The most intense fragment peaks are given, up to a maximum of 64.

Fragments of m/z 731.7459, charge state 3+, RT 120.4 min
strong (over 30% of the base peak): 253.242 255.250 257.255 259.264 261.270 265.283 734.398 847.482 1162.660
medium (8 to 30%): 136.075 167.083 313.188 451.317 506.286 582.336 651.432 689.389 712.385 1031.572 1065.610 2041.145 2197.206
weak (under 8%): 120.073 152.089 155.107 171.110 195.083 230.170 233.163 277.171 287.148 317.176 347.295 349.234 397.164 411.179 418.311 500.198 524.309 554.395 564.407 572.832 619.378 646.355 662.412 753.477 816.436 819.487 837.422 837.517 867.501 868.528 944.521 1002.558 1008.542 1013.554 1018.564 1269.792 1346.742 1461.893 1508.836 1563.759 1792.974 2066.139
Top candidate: [TMTpro]-SGGLDLPSPPTDTSLK[TMTpro] (0.99)
Modifications: a TMTpro tag on the N-terminus and a TMTpro tag on K16
Matched intensity: 30%
Cleavages seen: 11 of 15
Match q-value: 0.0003
Stretches of unproven order: S1-G3, P10-T11, D12-T13
Assignments: 451.32 (y1+), 564.41 (y2+), 651.43 (y3+), 867.50 (y5+), 1065.61 (y7+), 1162.66 (y8+), 1346.74 (y10+), 506.29 (b3+), 619.38 (b4+), 734.40 (b5+), 847.48 (b6+), 944.52 (b7+), 1031.57 (b8+), 524.31 (y7-H2O++), 572.83 (y8-H2O++), 1013.55 (b8-H2O+), 819.49 (a6+)

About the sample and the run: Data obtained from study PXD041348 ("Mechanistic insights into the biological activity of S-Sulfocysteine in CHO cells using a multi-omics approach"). Sample from Cricetulus griseus. Sample conditions: run type: fraction series; strain: CHO-K1 GS; material: cells; extract: tryptic peptides, high pH reversed-phase fraction; fraction: fraction 3. Protease used: trypsin. The instrument in this experiment was timsTOF Pro.